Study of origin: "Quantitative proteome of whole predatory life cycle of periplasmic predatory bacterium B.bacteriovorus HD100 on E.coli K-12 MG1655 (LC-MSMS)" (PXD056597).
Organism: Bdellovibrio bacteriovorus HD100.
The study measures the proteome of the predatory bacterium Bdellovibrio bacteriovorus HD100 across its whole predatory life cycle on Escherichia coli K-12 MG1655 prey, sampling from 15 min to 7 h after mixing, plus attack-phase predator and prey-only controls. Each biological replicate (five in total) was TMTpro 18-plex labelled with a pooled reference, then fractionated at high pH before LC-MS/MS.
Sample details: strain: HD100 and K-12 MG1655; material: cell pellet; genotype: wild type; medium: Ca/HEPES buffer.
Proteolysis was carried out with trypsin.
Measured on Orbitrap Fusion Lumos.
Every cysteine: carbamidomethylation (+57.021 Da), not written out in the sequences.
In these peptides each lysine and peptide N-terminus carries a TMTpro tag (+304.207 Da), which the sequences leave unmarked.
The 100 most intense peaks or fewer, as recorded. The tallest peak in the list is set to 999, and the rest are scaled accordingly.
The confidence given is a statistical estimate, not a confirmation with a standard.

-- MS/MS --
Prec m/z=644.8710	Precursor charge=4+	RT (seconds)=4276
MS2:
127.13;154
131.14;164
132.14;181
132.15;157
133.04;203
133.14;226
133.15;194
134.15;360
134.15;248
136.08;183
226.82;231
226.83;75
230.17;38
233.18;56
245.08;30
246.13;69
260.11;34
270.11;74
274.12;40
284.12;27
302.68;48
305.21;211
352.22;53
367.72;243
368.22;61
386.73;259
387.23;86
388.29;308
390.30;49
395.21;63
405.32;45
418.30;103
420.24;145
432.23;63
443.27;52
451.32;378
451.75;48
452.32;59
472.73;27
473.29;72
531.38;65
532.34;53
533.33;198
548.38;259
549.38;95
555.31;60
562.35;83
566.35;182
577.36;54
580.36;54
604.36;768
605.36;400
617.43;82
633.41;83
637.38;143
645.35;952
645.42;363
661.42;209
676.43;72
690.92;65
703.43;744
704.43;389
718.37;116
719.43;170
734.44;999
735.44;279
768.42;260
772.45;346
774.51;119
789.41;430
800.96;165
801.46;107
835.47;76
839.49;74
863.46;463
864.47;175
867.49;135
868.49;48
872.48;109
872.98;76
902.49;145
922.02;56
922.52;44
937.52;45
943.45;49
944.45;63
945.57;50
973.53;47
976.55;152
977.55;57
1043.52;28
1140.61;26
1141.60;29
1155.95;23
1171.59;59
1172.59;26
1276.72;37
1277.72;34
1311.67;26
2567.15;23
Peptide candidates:
#1 DLAVCIYGDKVPADK [99%]
Calculated monoisotopic mass: 2575.4501 Da
Precursor mass error: +1.8 ppm
Share of listed intensity explained: 61%
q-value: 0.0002
Measured neutral mass: 2575.455 Da
Ions assigned: 127.13: tag reporter, 131.14: tag reporter, 132.14: tag reporter, 132.15: tag reporter, 133.04: C(cam) immonium, 133.14: tag reporter, 133.15: tag reporter, 134.15: tag reporter, 134.15: tag reporter, 136.08: Y immonium, 246.13: int. CI-28, 260.11: int. VC, 274.12: int. CI, 284.12: int. PAD, 305.21: tag ion, 367.72: y4^2+, 368.22: y4^2+ 13C, 420.24: b1, 451.32: y1, 452.32: y1 13C, 533.33: b2, 566.35: y2, 604.36: b3, 605.36: int. GDK, 633.41: y6^2+, 637.38: y3, 690.92: y7^2+, 703.43: b4, 704.43: int. GDKV, 719.43: y8^2+, 734.44: y4, 735.44: y4 13C, 768.42: int. YGDK, 800.96: y9^2+, 801.46: y9^2+ 13C, 835.47: a5, 863.46: b5, 864.47: b5 13C, 872.48: b10^2+, 872.98: b10^2+ 13C, 922.02: b11^2+, 922.52: b11^2+ 13C, 937.52: y11^2+, 976.55: b6, 977.55: b6 13C, 1311.67: b9